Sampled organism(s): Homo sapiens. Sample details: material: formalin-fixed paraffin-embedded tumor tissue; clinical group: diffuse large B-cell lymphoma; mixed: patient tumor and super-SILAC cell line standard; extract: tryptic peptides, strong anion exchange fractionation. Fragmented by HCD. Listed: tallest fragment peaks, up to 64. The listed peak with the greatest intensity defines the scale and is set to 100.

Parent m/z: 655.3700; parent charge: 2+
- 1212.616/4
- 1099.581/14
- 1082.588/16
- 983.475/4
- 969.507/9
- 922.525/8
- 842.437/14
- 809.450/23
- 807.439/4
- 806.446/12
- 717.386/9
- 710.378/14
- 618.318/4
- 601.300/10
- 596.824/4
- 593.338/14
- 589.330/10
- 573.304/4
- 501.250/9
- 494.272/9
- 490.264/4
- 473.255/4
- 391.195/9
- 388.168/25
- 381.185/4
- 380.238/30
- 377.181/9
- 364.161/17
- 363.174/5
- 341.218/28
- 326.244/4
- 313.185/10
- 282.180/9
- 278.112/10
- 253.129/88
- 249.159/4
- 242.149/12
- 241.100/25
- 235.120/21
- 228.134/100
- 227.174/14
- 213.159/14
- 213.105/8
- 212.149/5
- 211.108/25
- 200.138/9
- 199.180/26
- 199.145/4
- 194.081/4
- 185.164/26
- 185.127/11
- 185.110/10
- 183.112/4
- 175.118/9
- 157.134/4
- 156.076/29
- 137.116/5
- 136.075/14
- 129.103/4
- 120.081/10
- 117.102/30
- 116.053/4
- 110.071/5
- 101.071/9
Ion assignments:
y1+	156.076
y2+	253.129
y3+	381.185
y4+	494.272
y5+	593.338
y7+	806.446
y8+	969.507
y9+	1082.588
b2+	228.134
b3+	341.218
b5+	618.318
b6+	717.386
y2-H2O+	235.120
y3-H2O+	363.174
y3-NH3+	364.161
b2-NH3+	211.108
b5-NH3+	601.300
a2+	200.138
internal-VL-CO	185.164
internal-VV	199.145
internal-VL	213.159
internal-QL	242.149
internal-YN	278.112
internal-NVV	313.185
internal-YNV	377.181
internal-LYN	391.195
internal-LYNV	490.264
immonium Q	101.071
immonium H	110.071
immonium Y	136.075
Matches:
- VQLYNVVLQPH | 0.99
Modified residues: none
Theoretical neutral mass: 1308.7190 Da
Precursor error: +4.9 ppm
Bonds covered: 9 of 10
Protein match: Bactericidal permeability-increasing protein (BPI, P17213)
Measured neutral mass: 1308.725 Da